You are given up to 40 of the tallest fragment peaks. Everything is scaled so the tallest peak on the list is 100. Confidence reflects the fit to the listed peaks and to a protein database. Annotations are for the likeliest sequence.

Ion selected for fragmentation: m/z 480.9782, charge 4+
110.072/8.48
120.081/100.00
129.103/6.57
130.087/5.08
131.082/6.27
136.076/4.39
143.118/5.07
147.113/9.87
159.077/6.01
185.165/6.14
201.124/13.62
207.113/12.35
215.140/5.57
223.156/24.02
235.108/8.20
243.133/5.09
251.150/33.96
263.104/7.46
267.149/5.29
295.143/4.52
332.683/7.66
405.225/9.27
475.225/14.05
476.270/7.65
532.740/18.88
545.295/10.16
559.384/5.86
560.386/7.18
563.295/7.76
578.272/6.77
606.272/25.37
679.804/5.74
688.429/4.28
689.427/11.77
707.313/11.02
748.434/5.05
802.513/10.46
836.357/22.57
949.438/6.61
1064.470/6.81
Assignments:
110.07 immonium H
120.08 immonium F
129.10 y1-H2O
130.09 y1-NH3
131.08 AS-CO internal
147.11 y1
159.08 AS internal
207.11 SF-CO internal
215.14 IE-CO internal
223.16 a2
235.11 SF internal
243.13 IE internal
251.15 b2
263.10 FD internal
267.15 FF-CO internal
295.14 FF internal
405.23 b4
475.23 y7^2+
532.74 y8^2+
563.30 b6
578.27 y4
606.27 y9^2+
679.80 y10^2+
707.31 y5
836.36 y6
949.44 y7
1064.47 y8
Assignment: HIPGASFFDIEEC(cam)RDK
Confidence in the match: 0.99
Other possibilities: nothing close
Chemical formula: C84H125N23O27S; Precursor mass error: +0.1 ppm; Bond coverage: 10 of 15; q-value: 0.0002; Source protein: Thiosulfate sulfurtransferase (TST, F1NDP5); Residues: 52-67; Measured neutral mass: 1919.884 Da

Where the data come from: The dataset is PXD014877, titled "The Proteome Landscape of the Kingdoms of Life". Enzyme: trypsin. Instrument: Q Exactive, HCD.